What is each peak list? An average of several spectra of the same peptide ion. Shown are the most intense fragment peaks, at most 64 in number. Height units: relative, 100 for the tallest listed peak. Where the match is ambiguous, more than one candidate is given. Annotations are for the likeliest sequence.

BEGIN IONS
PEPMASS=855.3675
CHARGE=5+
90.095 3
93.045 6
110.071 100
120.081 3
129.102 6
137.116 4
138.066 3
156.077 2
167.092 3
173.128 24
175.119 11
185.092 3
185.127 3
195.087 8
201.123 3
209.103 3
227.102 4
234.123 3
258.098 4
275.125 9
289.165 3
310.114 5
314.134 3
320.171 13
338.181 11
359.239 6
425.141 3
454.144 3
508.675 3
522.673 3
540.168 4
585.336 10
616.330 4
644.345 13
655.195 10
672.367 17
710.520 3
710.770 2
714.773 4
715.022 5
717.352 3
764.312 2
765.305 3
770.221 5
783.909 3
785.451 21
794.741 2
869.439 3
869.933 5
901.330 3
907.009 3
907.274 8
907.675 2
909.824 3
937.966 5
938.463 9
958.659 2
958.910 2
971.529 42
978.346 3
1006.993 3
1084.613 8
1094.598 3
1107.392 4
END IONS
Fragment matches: 110.071: imm(H); 971.529: y8; 173.128: a2; 785.451: y7; 672.367: y6; 320.171: b3-H2O; 338.181: b3; 175.119: y1; 585.336: y5; 275.125: internal HH; 195.087: internal HG; 1084.613: y9; 359.239: y3; 310.114: internal HGD; 227.102: internal PE; 185.092: internal SP; 120.081: imm(F); 185.127: internal IA; 167.092: internal HG-CO; 201.123: b2; 209.103: internal HA; 314.134: internal SPE
First choice: SIHDDDDDHDHAEKSDEDHHHGDFNMHLWLSPEIAR
How sure: fairly high, 90%
Molecular formula: C180H254N56O65S

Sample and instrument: Source species: Escherichia coli. Ion dissociation was performed by HCD.